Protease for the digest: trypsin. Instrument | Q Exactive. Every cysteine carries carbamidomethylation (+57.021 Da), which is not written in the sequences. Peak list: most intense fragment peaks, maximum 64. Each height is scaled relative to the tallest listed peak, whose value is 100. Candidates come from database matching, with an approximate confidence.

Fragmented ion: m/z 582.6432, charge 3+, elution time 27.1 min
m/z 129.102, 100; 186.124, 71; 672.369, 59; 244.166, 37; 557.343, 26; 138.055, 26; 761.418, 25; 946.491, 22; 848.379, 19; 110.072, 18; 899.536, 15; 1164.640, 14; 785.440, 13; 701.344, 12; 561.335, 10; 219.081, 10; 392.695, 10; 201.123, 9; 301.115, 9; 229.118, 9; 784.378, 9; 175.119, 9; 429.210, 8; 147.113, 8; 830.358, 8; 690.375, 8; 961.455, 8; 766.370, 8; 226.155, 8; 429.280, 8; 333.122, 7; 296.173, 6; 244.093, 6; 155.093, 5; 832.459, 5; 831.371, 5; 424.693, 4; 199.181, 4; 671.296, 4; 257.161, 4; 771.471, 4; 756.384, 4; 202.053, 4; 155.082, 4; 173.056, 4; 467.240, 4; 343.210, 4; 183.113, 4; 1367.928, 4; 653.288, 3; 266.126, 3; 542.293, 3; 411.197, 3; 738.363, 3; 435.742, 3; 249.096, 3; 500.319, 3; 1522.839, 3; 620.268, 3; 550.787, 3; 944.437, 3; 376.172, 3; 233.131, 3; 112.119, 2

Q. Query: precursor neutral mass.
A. 1744.908 Da; that is (m/z − 1.00728) times 3.

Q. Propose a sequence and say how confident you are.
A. IDKENTM(ox)IIDGAGKPK (99%)

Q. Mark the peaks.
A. 129.102 is y1-H2O | 147.113 is y1 | 201.123 is a2 | 226.155 is y2-H2O | 229.118 is b2 | 244.093 is int(DGA) | 244.166 is y2 | 257.161 is int(AGK) | 301.115 is int(DGAG) | 424.693 is b7(2+) | 429.280 is y4 | 500.319 is y5 | 557.343 is y6 | 672.369 is y7 | 701.344 is b6 | 784.378 is b7-CH4SO | 785.440 is y8 | 830.358 is b7-H2O | 848.379 is b7 | 944.437 is b8-NH3 | 961.455 is b8
Looks chimeric with: AM(ox)NAAESVSIR (2+, m/z 582.79): 175.119 is y1 | 219.081 is b2 | 333.122 is b3 | 561.335 is y5 | 690.375 is y6 | 761.418 is y7 | 946.491 is y9